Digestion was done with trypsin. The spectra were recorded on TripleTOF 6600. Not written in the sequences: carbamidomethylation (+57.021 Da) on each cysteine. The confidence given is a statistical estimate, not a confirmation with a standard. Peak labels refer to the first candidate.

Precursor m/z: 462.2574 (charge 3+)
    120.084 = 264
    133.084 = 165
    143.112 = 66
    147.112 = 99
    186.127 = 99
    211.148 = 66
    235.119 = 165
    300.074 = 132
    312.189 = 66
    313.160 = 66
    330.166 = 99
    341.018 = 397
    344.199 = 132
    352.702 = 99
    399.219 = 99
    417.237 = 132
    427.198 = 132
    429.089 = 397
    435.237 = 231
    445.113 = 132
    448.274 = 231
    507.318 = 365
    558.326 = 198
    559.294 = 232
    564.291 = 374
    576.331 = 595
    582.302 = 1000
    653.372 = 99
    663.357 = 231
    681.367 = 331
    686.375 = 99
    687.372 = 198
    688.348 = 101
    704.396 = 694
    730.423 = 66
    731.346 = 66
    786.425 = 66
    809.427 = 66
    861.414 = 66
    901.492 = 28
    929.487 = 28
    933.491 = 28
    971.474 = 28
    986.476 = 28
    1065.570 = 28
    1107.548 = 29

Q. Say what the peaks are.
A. 147.112 y1; 235.119 b2; 352.702 y6++; 435.237 b4; 448.274 y4; 558.326 y5-H2O; 564.291 b5-H2O; 576.331 y5; 582.302 b5; 653.372 a6; 663.357 b6-H2O; 681.367 b6; 686.375 y6-H2O; 687.372 y6-NH3; 704.396 y6; 786.425 y7-NH3; 809.427 b7; 933.491 y8-NH3; 1107.548 b10-H2O

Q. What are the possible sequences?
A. HPISFVQQTSLK - 0.99

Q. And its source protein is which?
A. Aspartyl protease family protein At5g10770-like (LOC101498706, A0A1S2Z2K4), residues 289 to 300; the same sequence is also encoded elsewhere (other genes: 1).

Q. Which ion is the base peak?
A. That peak, m/z 582.302, is b5: the first 5 residues (HPISF), charge 1+.

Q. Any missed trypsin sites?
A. Missed cleavages: none.